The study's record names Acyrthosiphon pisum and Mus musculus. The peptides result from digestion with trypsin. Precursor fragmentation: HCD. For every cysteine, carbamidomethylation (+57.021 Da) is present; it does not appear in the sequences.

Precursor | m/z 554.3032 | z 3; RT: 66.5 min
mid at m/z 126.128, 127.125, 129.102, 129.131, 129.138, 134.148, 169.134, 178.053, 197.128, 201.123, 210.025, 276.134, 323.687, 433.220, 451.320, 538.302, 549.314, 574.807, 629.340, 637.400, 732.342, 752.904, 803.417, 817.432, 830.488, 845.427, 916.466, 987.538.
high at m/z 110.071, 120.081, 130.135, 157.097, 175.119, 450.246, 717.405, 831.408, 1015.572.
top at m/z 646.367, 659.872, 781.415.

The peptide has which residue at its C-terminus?
Arginine, symbol R.

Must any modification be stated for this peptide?
None to report.

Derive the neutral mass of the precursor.
By the relation M = (m/z − 1.00728) × 3, M is 1659.888 Da.

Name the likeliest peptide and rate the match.
VGADFRGQLAPVFQR (prob. 99%)

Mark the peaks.
- 120.081: immonium F
- 129.102: a2
- 157.097: b2
- 169.134: int(PV-CO)
- 175.119: y1
- 197.128: int(PV)
- 276.134: int(FQ)
- 323.687: y5(2+)
- 433.220: y3-NH3
- 450.246: y3
- 549.314: y4
- 629.340: y5-NH3
- 646.367: y5
- 659.872: y11(2+)
- 717.405: y6
- 752.904: y13(2+)
- 781.415: y14(2+)
- 803.417: a8
- 830.488: y7
- 831.408: b8
- 1015.572: y9

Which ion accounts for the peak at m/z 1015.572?
The identity of the m/z 1015.572 peak is y9: the last 9 residues (GQLAPVFQR), charge 1+.

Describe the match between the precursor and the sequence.
Calculation gives m/z 554.3021, hence an error of +2.0 ppm.

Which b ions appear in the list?
b2 and b8.

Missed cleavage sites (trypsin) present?
Missed cleavages: 1; C-terminal to R6.